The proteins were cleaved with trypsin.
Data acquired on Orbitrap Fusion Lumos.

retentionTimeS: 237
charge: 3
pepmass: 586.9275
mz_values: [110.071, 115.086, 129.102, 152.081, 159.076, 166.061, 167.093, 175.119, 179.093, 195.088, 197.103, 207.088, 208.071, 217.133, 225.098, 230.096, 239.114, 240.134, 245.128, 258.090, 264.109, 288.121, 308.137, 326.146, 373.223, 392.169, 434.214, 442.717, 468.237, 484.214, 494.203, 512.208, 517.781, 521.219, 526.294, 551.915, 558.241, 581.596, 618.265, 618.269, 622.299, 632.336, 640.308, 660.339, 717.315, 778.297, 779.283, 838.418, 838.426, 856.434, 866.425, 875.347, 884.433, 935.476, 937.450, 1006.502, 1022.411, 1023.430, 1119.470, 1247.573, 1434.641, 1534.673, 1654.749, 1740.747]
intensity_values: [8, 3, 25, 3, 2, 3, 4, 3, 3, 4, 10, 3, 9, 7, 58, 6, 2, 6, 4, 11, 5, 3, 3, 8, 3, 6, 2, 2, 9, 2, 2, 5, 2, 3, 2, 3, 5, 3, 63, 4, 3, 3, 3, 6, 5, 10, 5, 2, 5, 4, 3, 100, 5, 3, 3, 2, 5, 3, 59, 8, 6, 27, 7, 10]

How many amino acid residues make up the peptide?
Number of residues: 15.

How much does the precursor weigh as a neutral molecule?
It is 1757.761 Da, since (m/z − 1.00728) × 3 gives that value.

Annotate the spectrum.
875.347 -> y7 | 618.265 -> y5 | 1119.470 -> y9 | 225.098 -> b2 | 1534.673 -> y13 | 258.090 -> PC[+57.0215] internal | 778.297 -> y6 | 197.103 -> a2 | 326.146 -> b3 | 1247.573 -> y10 | 110.071 -> imm(H) | 217.133 -> PF-CO internal | 230.096 -> PC[+57.0215]-CO internal | 392.169 -> y3 | 717.315 -> y12++ | 1022.411 -> y8 | 512.208 -> b5 | 884.433 -> b8 | 245.128 -> PF internal | 856.434 -> a8 | 308.137 -> b3-H2O | 866.425 -> b8-H2O | 207.088 -> b2-H2O | 521.219 -> y4 | 175.119 -> y1 | 622.299 -> b6-H2O | 373.223 -> KPF internal | 288.121 -> TGE internal | 640.308 -> b6 | 484.214 -> a5 | 159.076 -> TG internal | 442.717 -> b8++ | 239.114 -> HT internal | 494.203 -> b5-H2O

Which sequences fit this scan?
SHTGEKPFPC[+57.0215]PEC[+57.0215]GR - 99%

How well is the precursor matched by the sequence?
The error is -0.4 ppm, given a calculated m/z of 586.9277.

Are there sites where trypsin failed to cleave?
Zero missed sites.